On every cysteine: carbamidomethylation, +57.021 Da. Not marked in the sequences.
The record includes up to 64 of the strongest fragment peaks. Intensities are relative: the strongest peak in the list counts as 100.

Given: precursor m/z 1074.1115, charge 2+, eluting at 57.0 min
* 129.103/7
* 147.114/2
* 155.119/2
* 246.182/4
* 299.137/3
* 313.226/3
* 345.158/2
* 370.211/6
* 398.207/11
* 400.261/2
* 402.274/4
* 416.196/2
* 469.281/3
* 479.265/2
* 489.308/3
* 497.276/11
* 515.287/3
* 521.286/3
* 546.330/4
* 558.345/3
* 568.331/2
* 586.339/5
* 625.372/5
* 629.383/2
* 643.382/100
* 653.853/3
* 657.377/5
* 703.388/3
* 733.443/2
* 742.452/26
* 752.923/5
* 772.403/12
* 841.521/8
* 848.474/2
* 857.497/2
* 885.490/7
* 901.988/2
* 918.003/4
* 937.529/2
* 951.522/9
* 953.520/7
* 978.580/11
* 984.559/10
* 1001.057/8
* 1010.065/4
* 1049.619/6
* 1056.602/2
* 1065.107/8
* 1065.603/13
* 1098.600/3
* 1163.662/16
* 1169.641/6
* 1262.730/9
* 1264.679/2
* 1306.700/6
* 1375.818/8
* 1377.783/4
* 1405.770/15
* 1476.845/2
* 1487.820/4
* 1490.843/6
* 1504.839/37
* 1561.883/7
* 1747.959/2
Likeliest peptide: KIASWADLVNAHVVPGSGVVK
Confidence: 0.99
PTMs: none
Molecular formula: C98H159N27O27
Theoretical neutral mass: 2146.1899 Da
Precursor mass error: +8.6 ppm
Explained intensity: 94%
Backbone bonds with an ion: 20 of 20
Taxon: Homo sapiens
Order taken from the database: none
Fragment annotation:
129.103	y1-H2O
147.114	y1
246.182	y2
299.137	PGSG internal
313.226	b3
345.158	ASW internal
398.207	PGSGV internal
400.261	b4
402.274	y4
416.196	ASWA internal
489.308	y5
497.276	PGSGVV internal
546.330	y6
558.345	a5
568.331	b5-H2O
586.339	b5
625.372	y7-H2O
629.383	a6
643.382	y7
653.853	b12^2+
657.377	b6
703.388	b13^2+
742.452	y8
752.923	b14^2+
772.403	b7
841.521	y9
857.497	a8
885.490	b8
901.988	b18^2+
918.003	y18^2+
951.522	b19^2+
953.520	y19^2+
978.580	y10
984.559	b9
1001.057	b20^2+
1010.065	y20^2+
1049.619	y11
1065.107	prec-H2O^2+
1065.603	prec-NH3^2+
1098.600	b10
1163.662	y12
1169.641	b11
1262.730	y13
1306.700	b12
1375.818	y14
1377.783	a13
1405.770	b13
1476.845	a14
1487.820	b14-NH3
1490.843	y15
1504.839	b14
1561.883	y16
1747.959	y17

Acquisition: The sample derives from Homo sapiens. Fragment ions were generated by HCD.